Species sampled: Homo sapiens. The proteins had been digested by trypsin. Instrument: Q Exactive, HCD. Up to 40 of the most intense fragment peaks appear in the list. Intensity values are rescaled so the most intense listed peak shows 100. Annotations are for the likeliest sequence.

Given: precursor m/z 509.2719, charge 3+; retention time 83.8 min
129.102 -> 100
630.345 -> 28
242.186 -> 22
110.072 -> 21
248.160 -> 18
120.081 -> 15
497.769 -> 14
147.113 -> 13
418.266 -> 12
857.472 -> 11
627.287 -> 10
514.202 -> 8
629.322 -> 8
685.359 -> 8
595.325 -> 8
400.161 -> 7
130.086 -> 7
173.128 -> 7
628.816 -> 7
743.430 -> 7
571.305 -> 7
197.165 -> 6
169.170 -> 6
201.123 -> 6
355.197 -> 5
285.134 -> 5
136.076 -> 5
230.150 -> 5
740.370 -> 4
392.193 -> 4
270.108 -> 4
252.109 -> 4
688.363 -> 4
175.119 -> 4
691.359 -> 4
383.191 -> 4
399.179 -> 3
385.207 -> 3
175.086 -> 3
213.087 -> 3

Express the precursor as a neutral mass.
Computed: 1524.794 Da. Method: (m/z − 1.00728) × 3.

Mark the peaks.
147.113 y1
248.160 y2
418.266 y4
630.345 y6
743.430 y7
857.472 y8
497.769 y9^2
571.305 y10^2
628.816 y11^2
685.359 y12^2
385.207 b3
392.193 b6^2
130.086 y1-NH3
230.150 y2-H2O
201.123 y4-NH3^2
383.191 b6-H2O^2
129.102 a1
242.186 a2
213.087 int PD
252.109 int HN
270.108 int PDG
285.134 int FH
399.179 int FHN
400.161 int DFH
514.202 int DFHN
110.072 H immonium
120.081 F immonium
629.322 y11^2 isotope

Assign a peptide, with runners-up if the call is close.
{"[Carbamidomethyl]-VLDFHNLPDGITK": "90%"}

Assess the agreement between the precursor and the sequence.
The deviation from the calculated m/z of 509.2718 is +0.1 ppm.

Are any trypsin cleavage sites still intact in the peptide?
The peptide contains none.